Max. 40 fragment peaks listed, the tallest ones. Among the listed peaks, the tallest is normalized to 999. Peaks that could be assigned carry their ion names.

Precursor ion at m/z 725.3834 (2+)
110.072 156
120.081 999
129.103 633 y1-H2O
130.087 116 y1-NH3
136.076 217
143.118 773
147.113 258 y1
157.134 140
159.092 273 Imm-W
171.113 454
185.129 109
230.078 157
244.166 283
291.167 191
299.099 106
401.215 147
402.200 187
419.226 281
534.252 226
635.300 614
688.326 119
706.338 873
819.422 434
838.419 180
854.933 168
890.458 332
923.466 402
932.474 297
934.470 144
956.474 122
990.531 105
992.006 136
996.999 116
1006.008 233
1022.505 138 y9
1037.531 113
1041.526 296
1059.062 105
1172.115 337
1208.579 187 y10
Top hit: KLWMSLGDSWVK
Confidence: fairly confident, 90%
PTMs: none
Molecular formula: C68H104N16O17S
Monoisotopic mass: 1448.7486 Da
Precursor mass error: +2.5 ppm
Intensity explained: 14%
Bond coverage: 3 of 11
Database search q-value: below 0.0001
Source protein: Epidermal growth factor receptor kinase substrate 8 (Eps8, Q08509)
Species: Mus musculus
Likely also present: VANDSAPEHALRPGFLSTFALATDQGSK (4+), giving 171.113 b2 | 291.167 y3 | 419.226 y4 | 534.252 y5 | 635.300 y6 | 706.338 y7 | 819.422 y8 | 890.458 y9 | 1037.531 y10

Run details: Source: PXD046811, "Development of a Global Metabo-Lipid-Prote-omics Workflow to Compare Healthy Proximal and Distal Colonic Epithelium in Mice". The sample was prepared from Mus musculus. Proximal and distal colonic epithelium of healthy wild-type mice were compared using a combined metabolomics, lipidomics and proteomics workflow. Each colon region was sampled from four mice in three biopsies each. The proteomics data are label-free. The sample: genotype: wild type; health: healthy. Protein digestion was performed with trypsin. Peptides were fragmented with HCD and the spectra were recorded on Q Exactive HF-X.